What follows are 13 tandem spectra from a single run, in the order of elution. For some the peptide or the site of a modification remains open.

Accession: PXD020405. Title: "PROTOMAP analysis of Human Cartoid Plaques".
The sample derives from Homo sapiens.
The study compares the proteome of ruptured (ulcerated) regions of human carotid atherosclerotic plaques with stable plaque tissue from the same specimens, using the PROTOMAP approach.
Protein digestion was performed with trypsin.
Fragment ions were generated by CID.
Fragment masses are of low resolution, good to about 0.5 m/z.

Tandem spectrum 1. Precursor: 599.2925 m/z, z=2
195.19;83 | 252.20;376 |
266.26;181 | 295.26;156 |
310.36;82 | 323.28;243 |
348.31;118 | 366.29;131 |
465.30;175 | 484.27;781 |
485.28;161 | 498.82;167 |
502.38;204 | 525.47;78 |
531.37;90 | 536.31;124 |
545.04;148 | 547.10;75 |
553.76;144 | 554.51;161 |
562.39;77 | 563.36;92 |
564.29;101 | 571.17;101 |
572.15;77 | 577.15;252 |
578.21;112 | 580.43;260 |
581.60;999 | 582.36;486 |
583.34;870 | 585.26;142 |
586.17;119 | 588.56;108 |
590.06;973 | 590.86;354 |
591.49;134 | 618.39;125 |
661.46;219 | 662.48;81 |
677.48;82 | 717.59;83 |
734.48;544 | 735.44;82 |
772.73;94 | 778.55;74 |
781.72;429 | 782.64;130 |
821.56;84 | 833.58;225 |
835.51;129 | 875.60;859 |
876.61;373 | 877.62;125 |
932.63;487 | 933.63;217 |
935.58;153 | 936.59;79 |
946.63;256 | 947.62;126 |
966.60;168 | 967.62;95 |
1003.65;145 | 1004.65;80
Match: unknown
Measured neutral mass: 1196.570 Da

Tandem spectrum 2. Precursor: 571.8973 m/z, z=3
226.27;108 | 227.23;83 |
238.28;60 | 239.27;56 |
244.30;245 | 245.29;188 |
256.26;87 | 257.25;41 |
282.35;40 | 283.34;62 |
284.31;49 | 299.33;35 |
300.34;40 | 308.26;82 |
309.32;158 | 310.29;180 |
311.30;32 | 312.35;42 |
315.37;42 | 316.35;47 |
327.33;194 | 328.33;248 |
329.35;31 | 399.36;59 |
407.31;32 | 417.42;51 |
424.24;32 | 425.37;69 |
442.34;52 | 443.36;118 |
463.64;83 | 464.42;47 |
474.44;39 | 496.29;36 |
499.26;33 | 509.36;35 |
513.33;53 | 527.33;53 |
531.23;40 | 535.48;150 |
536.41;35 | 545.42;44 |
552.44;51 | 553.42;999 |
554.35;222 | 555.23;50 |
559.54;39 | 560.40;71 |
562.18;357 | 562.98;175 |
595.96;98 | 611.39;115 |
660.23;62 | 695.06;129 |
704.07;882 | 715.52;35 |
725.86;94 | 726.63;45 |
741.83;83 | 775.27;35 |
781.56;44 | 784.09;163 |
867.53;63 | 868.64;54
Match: FC[Carbamidomethyl]SEAQFEC[Carbamidomethyl]QN[Deamidated]HR
Estimated probability: 70%
Could also be: FC[Carbamidomethyl]SEAQFEC[Carbamidomethyl]Q[Deamidated]NHR, 25%
The site of the modification is ambiguous.
Measured neutral mass: 1712.670 Da
Interpreted peaks (best match): 704.07 is y11++; 784.09 is y12++; 595.96 is y9++; 308.26 is b2+; 560.40 is y8++; 660.23 is y10++

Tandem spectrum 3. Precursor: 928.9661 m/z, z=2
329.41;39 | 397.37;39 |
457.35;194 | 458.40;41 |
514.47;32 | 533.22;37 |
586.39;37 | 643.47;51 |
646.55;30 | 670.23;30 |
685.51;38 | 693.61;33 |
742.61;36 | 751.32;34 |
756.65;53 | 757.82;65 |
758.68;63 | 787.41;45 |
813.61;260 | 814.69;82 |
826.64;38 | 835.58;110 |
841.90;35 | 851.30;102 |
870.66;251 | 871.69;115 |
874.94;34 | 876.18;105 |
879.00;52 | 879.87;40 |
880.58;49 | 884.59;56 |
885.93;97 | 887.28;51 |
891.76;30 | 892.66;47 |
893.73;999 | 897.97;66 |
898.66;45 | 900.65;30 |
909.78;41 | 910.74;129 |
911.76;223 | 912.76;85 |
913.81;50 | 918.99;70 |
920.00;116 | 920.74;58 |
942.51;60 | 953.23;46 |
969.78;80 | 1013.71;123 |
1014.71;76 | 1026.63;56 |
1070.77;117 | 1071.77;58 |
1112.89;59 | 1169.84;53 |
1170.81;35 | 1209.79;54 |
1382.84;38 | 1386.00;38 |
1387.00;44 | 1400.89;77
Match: VGGEESEVTVGGLE[Carbamidomethyl]PGRK
Estimated probability: 55%
Could also be: VGGEESE[Carbamidomethyl]VTVGGLEPGRK, 10%
The site of the modification is ambiguous.
Measured neutral mass: 1855.918 Da
Interpreted peaks (best match): 813.61 is y7+; 870.66 is y8+; 457.35 is y4+; 1070.77 is y10+; 920.00 is prec-H2O++; 871.69 is y8+ 13C; 851.30 is y16++; 814.69 is y7+ 13C; 1400.89 is b14+; 1071.77 is y10+ 13C; 1026.63 is b11-H2O+; 1169.84 is y11+; 756.65 is y6+; 643.47 is y5+; 787.41 is b8+; 458.40 is y4+ 13C; 1386.00 is y13+; 1382.84 is b14-H2O+; 1170.81 is y11+ 13C; 693.61 is y13++

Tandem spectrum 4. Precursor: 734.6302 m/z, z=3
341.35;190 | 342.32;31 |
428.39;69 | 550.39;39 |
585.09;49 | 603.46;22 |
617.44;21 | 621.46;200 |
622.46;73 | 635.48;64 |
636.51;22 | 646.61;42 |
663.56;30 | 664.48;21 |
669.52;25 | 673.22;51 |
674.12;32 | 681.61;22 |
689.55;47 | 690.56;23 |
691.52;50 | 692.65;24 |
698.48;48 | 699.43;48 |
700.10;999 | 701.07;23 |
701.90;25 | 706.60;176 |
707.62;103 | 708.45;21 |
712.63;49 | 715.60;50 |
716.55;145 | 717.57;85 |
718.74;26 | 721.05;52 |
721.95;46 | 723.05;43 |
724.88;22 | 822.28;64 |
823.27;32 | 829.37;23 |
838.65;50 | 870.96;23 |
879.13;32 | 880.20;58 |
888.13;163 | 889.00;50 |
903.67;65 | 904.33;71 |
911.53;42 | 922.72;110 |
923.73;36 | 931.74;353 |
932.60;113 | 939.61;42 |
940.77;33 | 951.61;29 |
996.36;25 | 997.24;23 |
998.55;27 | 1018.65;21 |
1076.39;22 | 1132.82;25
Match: C[Carbamidomethyl]IC[Propionamide]NEGYSGEDC[Carbamidomethyl]SEVSPPK
Estimated probability: 35%
Could also be: none
Measured neutral mass: 2200.869 Da
Interpreted peaks: 931.74 is b16++; 341.35 is y3+; 888.13 is b15++; 922.72 is b16-H2O++; 428.39 is y4+; 903.67 is y8+; 691.52 is b5+; 911.53 is b7+; 646.61 is y12++; 998.55 is b8+; 692.65 is b5+ 13C; 1018.65 is y9+

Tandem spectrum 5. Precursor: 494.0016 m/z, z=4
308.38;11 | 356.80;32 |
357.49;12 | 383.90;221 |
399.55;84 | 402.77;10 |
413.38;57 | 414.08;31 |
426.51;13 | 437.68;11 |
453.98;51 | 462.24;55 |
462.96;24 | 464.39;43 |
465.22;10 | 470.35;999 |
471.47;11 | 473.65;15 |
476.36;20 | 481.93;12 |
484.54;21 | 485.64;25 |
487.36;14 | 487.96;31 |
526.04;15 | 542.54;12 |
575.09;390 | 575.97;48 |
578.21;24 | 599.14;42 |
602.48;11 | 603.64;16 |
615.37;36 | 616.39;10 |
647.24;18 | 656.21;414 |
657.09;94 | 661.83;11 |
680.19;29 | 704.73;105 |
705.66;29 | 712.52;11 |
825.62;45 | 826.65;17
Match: FC[Carbamidomethyl]H[Carbamidomethyl]LPIPQPDREPPGR
Estimated probability: 45%
Could also be: [Carbamidomethyl]-FC[Carbamidomethyl]HLPIPQPDREPPGR, 15%
The site of the modification is ambiguous.
Measured neutral mass: 1971.977 Da
Interpreted peaks (best match): 575.09 is y10++; 383.90 is y10+++; 413.38 is b6++; 615.37 is b4+; 680.19 is y12++; 616.39 is b4+ 13C

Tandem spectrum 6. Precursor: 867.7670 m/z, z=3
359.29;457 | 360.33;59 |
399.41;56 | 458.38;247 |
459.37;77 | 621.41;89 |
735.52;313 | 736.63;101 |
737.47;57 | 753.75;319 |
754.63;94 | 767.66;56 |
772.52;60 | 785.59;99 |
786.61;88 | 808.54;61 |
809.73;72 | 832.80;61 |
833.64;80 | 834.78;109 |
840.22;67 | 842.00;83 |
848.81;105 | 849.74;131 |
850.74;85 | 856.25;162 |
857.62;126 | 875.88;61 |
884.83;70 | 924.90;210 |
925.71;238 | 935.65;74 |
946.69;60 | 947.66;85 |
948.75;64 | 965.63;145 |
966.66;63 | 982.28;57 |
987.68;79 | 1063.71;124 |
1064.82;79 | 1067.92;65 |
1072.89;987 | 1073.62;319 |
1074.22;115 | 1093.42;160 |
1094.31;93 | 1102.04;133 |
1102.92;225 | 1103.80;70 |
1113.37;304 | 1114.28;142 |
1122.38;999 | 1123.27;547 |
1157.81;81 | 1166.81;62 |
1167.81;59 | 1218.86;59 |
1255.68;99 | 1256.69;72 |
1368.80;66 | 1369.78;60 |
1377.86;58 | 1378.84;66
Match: GLVEPVD[Carbamidomethyl]VVDNADGTQTVNYVPSR
Estimated probability: 25%
Could also be: GLVE[Carbamidomethyl]PVDVVDNADGTQTVNYVPSR, 10%
The site of the modification is ambiguous.
Measured neutral mass: 2600.279 Da
Interpreted peaks (best match): 1122.38 is b21++; 1072.89 is b20++; 359.29 is y3+; 735.52 is y6+; 1113.37 is b21-H2O++; 458.38 is y4+; 965.63 is b9+; 1102.04 is y20++; 1063.71 is y9+ or b20-H2O++; 736.63 is y6+ 13C; 621.41 is y5+; 947.66 is b9-H2O+; 1157.81 is y21-H2O++; 459.37 is y4+ 13C; 935.65 is y8+; 948.75 is b9-H2O+ 13C; 966.66 is b9+ 13C; 360.33 is y3+ 13C; 399.41 is b4+

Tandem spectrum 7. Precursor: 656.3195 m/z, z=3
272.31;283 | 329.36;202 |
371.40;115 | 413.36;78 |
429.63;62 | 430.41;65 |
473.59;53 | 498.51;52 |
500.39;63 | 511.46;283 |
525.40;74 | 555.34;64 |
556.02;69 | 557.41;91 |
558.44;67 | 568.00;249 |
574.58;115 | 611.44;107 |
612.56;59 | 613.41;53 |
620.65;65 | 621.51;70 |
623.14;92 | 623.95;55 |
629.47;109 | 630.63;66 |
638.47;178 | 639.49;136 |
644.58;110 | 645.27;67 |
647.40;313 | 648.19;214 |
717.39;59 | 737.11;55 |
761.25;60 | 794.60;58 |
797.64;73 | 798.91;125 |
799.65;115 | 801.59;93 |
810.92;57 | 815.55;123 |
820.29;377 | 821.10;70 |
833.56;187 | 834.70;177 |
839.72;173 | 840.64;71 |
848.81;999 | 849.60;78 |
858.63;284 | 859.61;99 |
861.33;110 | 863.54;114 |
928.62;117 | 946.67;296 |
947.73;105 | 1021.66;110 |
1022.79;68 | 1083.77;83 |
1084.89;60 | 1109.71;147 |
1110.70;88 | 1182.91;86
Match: EGPYSISVLYGD[Carbamidomethyl]EEVPR
Estimated probability: 50%
Could also be: EGPYSISVLYGDEE[Carbamidomethyl]VPR, 10%; EGPYSISVLYGDE[Carbamidomethyl]EVPR, 10%
The site of the modification is ambiguous.
Measured neutral mass: 1965.937 Da
Interpreted peaks (best match): 848.81 is b15++; 647.40 is b6+; 946.67 is b9+; 858.63 is y7+; 272.31 is y2+; 511.46 is y8++; 568.00 is y9++; 833.56 is b8+; 839.72 is b15-H2O++; 1109.71 is b10+; 798.91 is b14++; 815.55 is b8-H2O+; 928.62 is b9-H2O+; 371.40 is y3+; 1021.66 is y8+; 629.47 is y5+; 611.44 is y5-H2O+; 947.73 is b9+ 13C; 859.61 is y7+ 13C; 801.59 is y6+; 1110.70 is b10+ 13C; 1022.79 is y8+ 13C; 555.34 is b10++; 500.39 is y4+; 761.25 is y13++

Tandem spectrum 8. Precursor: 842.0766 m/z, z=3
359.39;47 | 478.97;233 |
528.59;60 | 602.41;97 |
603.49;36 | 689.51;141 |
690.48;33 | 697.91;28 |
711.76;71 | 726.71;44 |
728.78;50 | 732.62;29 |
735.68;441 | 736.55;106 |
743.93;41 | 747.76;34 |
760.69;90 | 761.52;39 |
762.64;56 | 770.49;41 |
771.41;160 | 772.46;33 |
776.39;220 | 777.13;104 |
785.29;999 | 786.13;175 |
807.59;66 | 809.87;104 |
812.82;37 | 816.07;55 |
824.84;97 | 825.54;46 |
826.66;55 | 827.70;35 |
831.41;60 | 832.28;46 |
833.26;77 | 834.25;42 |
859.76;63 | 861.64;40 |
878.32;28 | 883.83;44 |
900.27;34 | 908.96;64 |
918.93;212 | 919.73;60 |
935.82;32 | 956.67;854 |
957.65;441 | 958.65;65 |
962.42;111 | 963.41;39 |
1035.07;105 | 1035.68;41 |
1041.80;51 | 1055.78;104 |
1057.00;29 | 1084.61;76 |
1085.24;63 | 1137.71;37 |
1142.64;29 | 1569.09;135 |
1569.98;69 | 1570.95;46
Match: no confident match
Measured neutral mass: 2523.208 Da

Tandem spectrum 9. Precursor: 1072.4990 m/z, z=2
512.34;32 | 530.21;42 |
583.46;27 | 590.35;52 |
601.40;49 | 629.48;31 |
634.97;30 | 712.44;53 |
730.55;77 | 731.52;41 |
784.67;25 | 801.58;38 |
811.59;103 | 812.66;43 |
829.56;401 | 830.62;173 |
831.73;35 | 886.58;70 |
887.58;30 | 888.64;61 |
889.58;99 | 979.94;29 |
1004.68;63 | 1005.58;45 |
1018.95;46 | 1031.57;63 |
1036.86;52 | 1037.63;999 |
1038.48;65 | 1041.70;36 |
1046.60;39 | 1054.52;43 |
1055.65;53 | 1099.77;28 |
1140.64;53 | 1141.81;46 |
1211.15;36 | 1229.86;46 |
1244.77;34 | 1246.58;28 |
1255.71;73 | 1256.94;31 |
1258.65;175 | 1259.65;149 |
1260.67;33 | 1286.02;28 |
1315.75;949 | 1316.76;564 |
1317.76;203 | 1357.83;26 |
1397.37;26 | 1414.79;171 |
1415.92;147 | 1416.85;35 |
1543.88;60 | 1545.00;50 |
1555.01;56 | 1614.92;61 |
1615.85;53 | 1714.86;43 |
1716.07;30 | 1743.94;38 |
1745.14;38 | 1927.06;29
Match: GPFVEAEVPDVDLE[Carbamidomethyl]C[Carbamidomethyl]PDAK
Estimated probability: 70%
Could also be: none
Measured neutral mass: 2142.983 Da
Interpreted peaks: 1315.75 is y11+; 1316.76 is y11+ 13C; 829.56 is b8+; 830.62 is b8+ 13C; 1414.79 is y12+; 1415.92 is y12+ 13C; 811.59 is b8-H2O+; 889.58 is y7+; 730.55 is b7+; 1255.71 is b12+; 1004.68 is y8+; 1614.92 is y14+; 1543.88 is y13+; 1555.01 is b14+; 1140.64 is b11+; 1615.85 is y14+ 13C; 712.44 is b7-H2O+; 590.35 is y5+; 1545.00 is y13+ 13C; 601.40 is b6+; 1141.81 is b11+ 13C; 1005.58 is y8+ 13C; 812.66 is b8-H2O+ 13C; 1714.86 is b15+; 731.52 is b7+ 13C; 1743.94 is y15+; 801.58 is a8+; 1041.70 is b10+; 512.34 is b5-H2O+; 1927.06 is b17+; 583.46 is b6-H2O+

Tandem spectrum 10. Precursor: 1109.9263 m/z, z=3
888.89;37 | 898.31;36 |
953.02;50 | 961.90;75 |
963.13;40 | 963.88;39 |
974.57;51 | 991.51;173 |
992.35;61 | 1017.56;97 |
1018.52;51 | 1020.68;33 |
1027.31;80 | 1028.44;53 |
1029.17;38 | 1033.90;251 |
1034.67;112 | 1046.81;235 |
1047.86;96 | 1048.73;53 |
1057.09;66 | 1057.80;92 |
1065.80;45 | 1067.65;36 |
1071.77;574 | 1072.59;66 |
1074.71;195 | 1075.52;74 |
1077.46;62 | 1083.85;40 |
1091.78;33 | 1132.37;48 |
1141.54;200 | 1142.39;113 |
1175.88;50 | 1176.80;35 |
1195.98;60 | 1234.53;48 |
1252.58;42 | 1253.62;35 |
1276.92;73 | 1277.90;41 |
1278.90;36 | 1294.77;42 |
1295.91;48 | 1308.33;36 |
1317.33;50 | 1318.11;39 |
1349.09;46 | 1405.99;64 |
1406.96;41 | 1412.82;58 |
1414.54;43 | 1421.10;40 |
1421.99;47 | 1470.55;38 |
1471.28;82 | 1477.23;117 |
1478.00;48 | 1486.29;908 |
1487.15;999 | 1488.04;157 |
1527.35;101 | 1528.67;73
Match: no confident match
Measured neutral mass: 3326.757 Da

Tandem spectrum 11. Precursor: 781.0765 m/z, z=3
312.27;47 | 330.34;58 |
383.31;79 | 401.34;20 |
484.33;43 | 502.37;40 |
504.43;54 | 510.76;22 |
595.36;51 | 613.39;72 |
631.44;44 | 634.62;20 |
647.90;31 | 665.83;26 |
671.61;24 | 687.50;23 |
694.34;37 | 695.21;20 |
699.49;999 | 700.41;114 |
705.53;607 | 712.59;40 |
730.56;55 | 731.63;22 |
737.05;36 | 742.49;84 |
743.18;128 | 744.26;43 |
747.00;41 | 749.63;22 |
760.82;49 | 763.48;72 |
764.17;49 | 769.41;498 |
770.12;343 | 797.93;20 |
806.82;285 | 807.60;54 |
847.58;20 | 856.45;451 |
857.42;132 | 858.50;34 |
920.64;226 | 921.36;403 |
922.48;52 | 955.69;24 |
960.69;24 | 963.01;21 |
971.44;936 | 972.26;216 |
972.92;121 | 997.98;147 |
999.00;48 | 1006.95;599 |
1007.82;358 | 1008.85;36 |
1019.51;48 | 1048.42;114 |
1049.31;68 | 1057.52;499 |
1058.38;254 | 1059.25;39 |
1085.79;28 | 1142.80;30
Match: DLTATEVQSE[Carbamidomethyl]TALLTWRPPR
Estimated probability: 30%
Could also be: none
Measured neutral mass: 2340.208 Da
Interpreted peaks: 971.44 is y16++; 705.53 is y18+++; 1006.95 is y17++; 1057.52 is y18++; 856.45 is y14++; 806.82 is y13++ or b15-H2O++; 920.64 is y15++; 997.98 is y17-NH3++ or y17-H2O++; 1048.42 is y18-H2O++ or y18-NH3++; 742.49 is y12++; 330.34 is b3+; 631.44 is b6+; 484.33 is b5-H2O+; 502.37 is b5+; 694.34 is y5-NH3+; 401.34 is b4+; 695.21 is y5-NH3+ 13C

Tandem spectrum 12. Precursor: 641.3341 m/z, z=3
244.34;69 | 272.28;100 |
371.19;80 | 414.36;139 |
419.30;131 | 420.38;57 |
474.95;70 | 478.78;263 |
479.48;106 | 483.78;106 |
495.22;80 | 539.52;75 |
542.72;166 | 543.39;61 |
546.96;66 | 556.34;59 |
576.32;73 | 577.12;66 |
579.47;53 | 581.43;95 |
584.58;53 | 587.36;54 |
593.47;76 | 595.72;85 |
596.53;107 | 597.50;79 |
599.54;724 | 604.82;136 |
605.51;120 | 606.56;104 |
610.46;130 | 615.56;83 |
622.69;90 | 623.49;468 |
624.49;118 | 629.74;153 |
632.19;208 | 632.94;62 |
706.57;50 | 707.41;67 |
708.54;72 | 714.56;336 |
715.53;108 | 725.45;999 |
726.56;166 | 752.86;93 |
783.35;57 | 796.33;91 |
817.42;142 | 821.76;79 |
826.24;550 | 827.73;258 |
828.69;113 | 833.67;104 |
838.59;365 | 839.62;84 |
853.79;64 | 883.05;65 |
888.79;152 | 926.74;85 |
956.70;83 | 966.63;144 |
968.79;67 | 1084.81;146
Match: [Carbamidomethyl]-TLFPVVLEQLDDYNAK
Estimated probability: 65%
Could also be: none
Measured neutral mass: 1920.980 Da
Interpreted peaks: 725.45 is y6+; 599.54 is b10++; 826.24 is y14++; 838.59 is y7+; 714.56 is b6+ or b12++; 827.73 is b7+; 726.56 is y6+ 13C; 888.79 is b15++; 1084.81 is b9+; 966.63 is y8+; 604.82 is y10++; 419.30 is b3+; 610.46 is y5+; 828.69 is b7+ 13C; 483.78 is y8++; 272.28 is b2+; 752.86 is y13++; 796.33 is b13++; 839.62 is y7+ 13C; 615.56 is b5+; 956.70 is b8+; 593.47 is y5-NH3+; 539.52 is y9-H2O++; 708.54 is y6-NH3+; 474.95 is y8-H2O++; 244.34 is a2+; 707.41 is y6-H2O+

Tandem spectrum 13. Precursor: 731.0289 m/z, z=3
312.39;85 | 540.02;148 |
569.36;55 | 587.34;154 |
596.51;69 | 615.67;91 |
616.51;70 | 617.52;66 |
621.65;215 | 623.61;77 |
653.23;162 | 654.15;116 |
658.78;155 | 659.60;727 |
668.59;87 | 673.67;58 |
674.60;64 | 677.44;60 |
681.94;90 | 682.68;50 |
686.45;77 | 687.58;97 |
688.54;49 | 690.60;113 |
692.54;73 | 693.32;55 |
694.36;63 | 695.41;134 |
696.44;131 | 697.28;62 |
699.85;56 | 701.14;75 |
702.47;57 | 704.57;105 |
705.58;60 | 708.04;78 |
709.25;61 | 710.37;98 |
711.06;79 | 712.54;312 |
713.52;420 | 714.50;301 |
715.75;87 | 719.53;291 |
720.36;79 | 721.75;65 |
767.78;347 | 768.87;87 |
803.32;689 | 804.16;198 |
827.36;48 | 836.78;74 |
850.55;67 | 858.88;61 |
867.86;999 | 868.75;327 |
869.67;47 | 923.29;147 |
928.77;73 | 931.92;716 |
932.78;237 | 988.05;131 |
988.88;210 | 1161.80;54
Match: DTLQEANDILNNLKDFD[Carbamidomethyl]R
Estimated probability: 35%
Could also be: DTLQEANDILNNLKD[Carbamidomethyl]FDR, 30%
The site of the modification is ambiguous.
Measured neutral mass: 2190.065 Da
Interpreted peaks (best match): 867.86 is y14++; 931.92 is y15++; 803.32 is y13++; 767.78 is y12++; 621.65 is y15+++; 653.23 is y10++ or y16-H2O+++; 587.34 is b5+; 540.02 is y8++; 923.29 is b16++; 988.05 is y16++; 710.37 is y11++; 596.51 is y9++; 850.55 is y6+